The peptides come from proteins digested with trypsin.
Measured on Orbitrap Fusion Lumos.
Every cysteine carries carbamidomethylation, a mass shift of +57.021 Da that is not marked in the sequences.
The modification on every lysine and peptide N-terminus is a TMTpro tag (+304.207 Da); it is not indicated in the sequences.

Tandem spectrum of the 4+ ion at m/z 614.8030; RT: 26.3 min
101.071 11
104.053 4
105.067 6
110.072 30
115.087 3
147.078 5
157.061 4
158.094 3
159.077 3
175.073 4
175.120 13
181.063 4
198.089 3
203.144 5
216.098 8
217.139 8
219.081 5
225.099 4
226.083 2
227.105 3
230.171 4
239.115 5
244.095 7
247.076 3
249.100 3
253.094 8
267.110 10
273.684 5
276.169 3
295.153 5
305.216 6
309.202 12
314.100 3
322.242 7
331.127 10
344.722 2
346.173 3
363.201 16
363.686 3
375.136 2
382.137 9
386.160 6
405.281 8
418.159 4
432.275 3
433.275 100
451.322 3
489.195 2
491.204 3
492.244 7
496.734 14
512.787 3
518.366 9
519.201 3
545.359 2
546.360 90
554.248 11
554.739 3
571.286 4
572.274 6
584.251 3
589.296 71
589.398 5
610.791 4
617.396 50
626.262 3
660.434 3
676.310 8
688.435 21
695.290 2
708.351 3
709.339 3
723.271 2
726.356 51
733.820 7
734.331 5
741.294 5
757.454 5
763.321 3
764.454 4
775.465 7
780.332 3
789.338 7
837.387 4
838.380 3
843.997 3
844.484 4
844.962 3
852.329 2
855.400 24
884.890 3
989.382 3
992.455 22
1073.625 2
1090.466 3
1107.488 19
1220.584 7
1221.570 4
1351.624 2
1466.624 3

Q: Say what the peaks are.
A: 175.120 is y(1); 276.169 is y(2); 363.201 is y(3); 492.244 is y(4); 589.296 is y(5); 295.153 is y(5)(2+); 726.356 is y(6); 363.686 is y(6)(2+); 855.400 is y(7); 992.455 is y(8); 496.734 is y(8)(2+); 1107.488 is y(9); 554.248 is y(9)(2+); 610.791 is y(10)(2+); 1351.624 is y(11); 676.310 is y(11)(2+); 733.820 is y(12)(2+); 884.890 is y(15)(2+); 433.275 is b(1); 546.360 is b(2); 617.396 is b(3); 688.435 is b(4); 775.465 is b(5); 158.094 is y(1)-NH3; 346.173 is y(3)-NH3; 571.286 is y(5)-H2O; 572.274 is y(5)-NH3; 708.351 is y(6)-H2O; 837.387 is y(7)-H2O; 838.380 is y(7)-NH3; 1090.466 is y(9)-NH3; 789.338 is y(13)-NH3(2+); 757.454 is b(5)-H2O; 844.484 is b(6)-H2O; 405.281 is a(1); 518.366 is a(2); 589.398 is a(3); 147.078 is SS-CO internal; 157.061 is SS-H2O internal; 159.077 is AS internal; 175.073 is SS internal; 198.089 is SQ-H2O internal; 216.098 is SQ internal; 219.081 is DM-CO internal; 225.099 is DH-CO internal; 227.105 is PE internal; 239.115 is HE-CO internal; 244.095 is QD internal; 247.076 is DM internal; 249.100 is HE-H2O internal; 253.094 is DH internal; 267.110 is HE internal; 331.127 is SQD internal; 375.136 is QDM internal; 382.137 is DHE internal; 418.159 is SSQD internal; 519.201 is DHEH internal; 101.071 is imm. Q; 104.053 is imm. M; 110.072 is imm. H; 305.216 is intact tag

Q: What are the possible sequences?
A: QLAASSQDMIDHEHPESTR - very strong

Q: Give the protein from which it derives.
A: Spectrin beta chain (Sptbn2, Q68FG2), residues 1646 to 1664.

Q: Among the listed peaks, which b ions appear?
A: b1, b2, b3, b4 and b5.